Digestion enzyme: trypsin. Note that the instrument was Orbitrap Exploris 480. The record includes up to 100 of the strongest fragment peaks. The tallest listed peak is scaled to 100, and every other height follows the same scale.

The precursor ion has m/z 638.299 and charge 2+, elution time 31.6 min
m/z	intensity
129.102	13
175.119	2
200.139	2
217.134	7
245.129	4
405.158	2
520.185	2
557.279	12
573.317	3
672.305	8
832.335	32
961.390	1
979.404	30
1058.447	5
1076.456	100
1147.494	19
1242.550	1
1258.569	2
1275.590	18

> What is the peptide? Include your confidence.
KAPFC[Carbamidomethyl]DGSHTR
Match confidence: 99%

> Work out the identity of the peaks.
1076.456: y9
832.335: y7
979.404: y8
1147.494: y10
1275.590: precursor
557.279: y5
672.305: y6
217.134: int(PF-CO)
1058.447: y9-H2O
245.129: int(PF)
405.158: int(PFC[Carbamidomethyl])
200.139: b2
520.185: int(PFC[Carbamidomethyl]D)
175.119: y1
961.390: y8-H2O

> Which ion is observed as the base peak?
m/z 1076.456 represents y9, namely the last 9 residues (PFCDGSHTR), charge 1+.

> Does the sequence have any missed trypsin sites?
The missed-cleavage count is 1, with no cut after K1.